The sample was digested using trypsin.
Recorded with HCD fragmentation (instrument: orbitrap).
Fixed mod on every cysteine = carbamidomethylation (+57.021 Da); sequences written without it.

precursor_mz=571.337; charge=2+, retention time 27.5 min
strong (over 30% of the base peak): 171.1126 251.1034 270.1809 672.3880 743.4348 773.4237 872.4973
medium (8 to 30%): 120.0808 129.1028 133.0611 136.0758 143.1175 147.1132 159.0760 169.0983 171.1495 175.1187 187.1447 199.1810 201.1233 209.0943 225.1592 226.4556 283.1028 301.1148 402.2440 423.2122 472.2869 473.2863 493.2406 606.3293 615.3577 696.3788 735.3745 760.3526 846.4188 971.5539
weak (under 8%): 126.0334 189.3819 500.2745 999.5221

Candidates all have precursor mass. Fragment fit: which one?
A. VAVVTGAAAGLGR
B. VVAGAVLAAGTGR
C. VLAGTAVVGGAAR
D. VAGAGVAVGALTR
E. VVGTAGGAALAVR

Option: A; peptide: VAVVTGAAAGLGR. Counting the matched b and y ions gives 10 for A, 3 for B, 1 for C, 3 for D and 1 for E.

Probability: 0.99
Ion assignments: 773.4237 y9, 672.3880 y8, 872.4973 y10, 270.1809 b3, 171.1126 b2, 615.3577 y7, 143.1175 a2, 971.5539 y11, 473.2863 y5, 175.1187 y1, 402.2440 y4, 201.1233 internal VT, 159.0760 internal TG